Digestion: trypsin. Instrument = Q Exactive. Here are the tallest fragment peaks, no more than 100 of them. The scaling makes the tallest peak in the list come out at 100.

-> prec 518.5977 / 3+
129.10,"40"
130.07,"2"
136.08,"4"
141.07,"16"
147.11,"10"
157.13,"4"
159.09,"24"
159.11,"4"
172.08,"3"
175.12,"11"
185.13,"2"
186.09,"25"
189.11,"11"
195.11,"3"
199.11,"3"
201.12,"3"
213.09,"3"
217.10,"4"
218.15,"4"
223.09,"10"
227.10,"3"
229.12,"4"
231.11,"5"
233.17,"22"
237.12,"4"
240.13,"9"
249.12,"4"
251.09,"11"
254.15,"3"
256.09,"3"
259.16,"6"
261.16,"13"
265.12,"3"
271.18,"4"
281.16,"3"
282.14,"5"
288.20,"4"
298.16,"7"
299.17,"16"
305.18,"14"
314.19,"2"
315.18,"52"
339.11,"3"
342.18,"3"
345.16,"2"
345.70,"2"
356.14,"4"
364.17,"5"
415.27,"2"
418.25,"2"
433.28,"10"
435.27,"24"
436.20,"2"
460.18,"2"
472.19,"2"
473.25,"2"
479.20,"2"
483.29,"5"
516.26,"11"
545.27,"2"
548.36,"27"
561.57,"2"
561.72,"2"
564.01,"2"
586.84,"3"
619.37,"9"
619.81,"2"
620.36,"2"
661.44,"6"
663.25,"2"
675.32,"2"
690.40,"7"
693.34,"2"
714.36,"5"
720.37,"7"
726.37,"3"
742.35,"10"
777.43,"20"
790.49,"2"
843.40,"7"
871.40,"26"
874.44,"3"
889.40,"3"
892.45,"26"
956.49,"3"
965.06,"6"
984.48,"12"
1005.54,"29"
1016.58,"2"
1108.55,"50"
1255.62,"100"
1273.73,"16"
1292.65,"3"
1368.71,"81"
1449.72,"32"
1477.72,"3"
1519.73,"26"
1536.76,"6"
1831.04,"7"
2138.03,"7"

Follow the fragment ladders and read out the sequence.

Precursor m/z = 518.5977, charge = 3+, neutral mass = 1552.771 Da.

y series, C-terminal end first, starting from the mass of water plus a proton (19.018):
y1 147.11: +128.09 = K
y2 218.15: +71.04 = A
y3 305.18: +87.03 = S
y4 433.28: +128.10 = K
y6 690.40: +257.12 = a mass that would fit A + W, or E + K, or E + Q
y7 777.43: +87.03 = S
y8 892.45: +115.02 = D
y9 1005.54: +113.09 = L/I
y10 1108.55: +103.01 = C
y11 1255.62: +147.07 = F
y12 1368.71: +113.09 = L/I
The gap from the last y ion to the whole peptide (MH+) is 185.07, which corresponds to a mass that would fit A + N, or G + Q

b series from the N-terminal end, starting value H+ (1.007):
b2 186.09: +185.08 = a mass that would fit A + N, or G + Q
b3 299.17: +113.08 = L/I

That gives <185.08>LFCLDS<257.12>KSAK; these steps do not settle the rest. Any L could be I.

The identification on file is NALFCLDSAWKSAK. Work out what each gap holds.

185.08 Da is NA, whose residues add up to 185.080.
257.12 Da is AW, whose residues add up to 257.116.
The whole peptide comes to 1552.771 Da, against 1552.771 measured.

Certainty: 0.99
Peak annotations:
| m/z | ion |
|---|---|
| 129.10 | y1-H2O |
| 147.11 | y1 |
| 157.13 | int. AL-CO |
| 159.09 | imm(W) |
| 185.13 | int. AL |
| 186.09 | b2 |
| 189.11 | int. CL-CO |
| 201.12 | y2-NH3 |
| 217.10 | int. CL |
| 218.15 | y2 |
| 223.09 | int. FC-CO |
| 229.12 | int. LD |
| 233.17 | int. LF-CO |
| 251.09 | int. FC |
| 261.16 | int. LF |
| 271.18 | a3 |
| 281.16 | b3-H2O |
| 282.14 | b3-NH3 |
| 299.17 | b3 |
| 305.18 | y3 |
| 315.18 | int. WK |
| 345.16 | int. SAW |
| 345.70 | y6++ |
| 364.17 | int. LFC |
| 415.27 | y4-H2O |
| 433.28 | y4 |
| 460.18 | int. DSAW |
| 473.25 | int. SAWK |
| 479.20 | int. FCLD |
| 619.81 | y11-NH3++ |
| 690.40 | y6 |
| 720.37 | y13++ |
| 777.43 | y7 |
| 874.44 | y8-H2O |
| 892.45 | y8 |
| 1005.54 | y9 |
| 1108.55 | y10 |
| 1255.62 | y11 |
| 1368.71 | y12 |